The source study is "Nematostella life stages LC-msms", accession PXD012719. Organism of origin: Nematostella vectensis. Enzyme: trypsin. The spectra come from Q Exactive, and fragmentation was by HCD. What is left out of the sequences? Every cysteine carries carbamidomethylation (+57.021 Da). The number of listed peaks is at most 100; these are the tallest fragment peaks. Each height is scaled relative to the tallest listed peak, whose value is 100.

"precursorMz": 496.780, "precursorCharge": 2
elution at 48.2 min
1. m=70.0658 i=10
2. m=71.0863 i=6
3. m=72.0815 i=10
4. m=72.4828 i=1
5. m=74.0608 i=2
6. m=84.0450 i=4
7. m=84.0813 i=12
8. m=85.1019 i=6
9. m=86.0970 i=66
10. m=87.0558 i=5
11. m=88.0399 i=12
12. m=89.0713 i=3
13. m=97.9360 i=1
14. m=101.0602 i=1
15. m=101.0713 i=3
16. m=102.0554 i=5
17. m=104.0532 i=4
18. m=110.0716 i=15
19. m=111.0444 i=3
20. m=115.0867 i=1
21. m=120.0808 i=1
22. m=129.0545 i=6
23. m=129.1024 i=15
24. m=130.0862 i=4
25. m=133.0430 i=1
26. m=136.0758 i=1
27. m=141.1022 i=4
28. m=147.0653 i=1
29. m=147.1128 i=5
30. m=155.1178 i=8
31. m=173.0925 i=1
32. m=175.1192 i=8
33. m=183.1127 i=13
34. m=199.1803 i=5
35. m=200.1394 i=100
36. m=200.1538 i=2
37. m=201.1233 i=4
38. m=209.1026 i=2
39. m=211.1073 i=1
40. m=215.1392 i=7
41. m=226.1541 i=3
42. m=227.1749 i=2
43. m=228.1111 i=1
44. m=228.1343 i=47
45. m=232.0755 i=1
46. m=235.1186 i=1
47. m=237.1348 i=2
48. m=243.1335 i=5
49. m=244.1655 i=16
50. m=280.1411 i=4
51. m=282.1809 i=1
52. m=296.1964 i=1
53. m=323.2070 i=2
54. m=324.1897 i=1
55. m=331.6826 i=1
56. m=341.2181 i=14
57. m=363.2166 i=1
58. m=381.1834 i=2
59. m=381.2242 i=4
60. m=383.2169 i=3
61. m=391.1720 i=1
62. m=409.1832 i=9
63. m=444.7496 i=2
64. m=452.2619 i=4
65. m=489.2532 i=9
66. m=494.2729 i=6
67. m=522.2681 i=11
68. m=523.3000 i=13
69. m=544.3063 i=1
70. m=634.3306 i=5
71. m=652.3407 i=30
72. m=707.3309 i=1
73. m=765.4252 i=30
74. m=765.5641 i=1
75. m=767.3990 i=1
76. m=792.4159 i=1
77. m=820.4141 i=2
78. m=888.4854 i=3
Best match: NLIEAAHPK (confident, 99%)
PTMs: none
Calculated mass: 991.5451 Da
Explained intensity: 75%
Cleavages seen: 7 of 8
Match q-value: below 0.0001
Organism: Nematostella vectensis
Explained peaks: Imm-P (70.0658) | Imm-E-H2O (84.0450) | Imm-K-NH3 (84.0813) | Imm-L/I (86.0970) | a1 (87.0558) | Imm-E (102.0554) | Imm-H (110.0716) | y1-H2O (129.1024) | y1-NH3 (130.0862) | y1 (147.1128) | internal LI-CO (199.1803) | a2 (200.1394) | internal AH (209.1026) | b2-NH3 (211.1073) | internal IE-CO (215.1392) | y2-H2O (226.1541) | internal LI (227.1749) | b2 (228.1343) | internal HP (235.1186) | internal IE (243.1335) | y2 (244.1655) | internal AAH (280.1411) | b3-H2O (323.2070) | b3-NH3 (324.1897) | b3 (341.2181) | y3-H2O (363.2166) | y3 (381.2242) | y7 2+ (383.2169) | internal EAAH (409.1832) | y4 (452.2619) | y5 (523.3000) | y6-H2O (634.3306) | y6 (652.3407) | y7 (765.4252)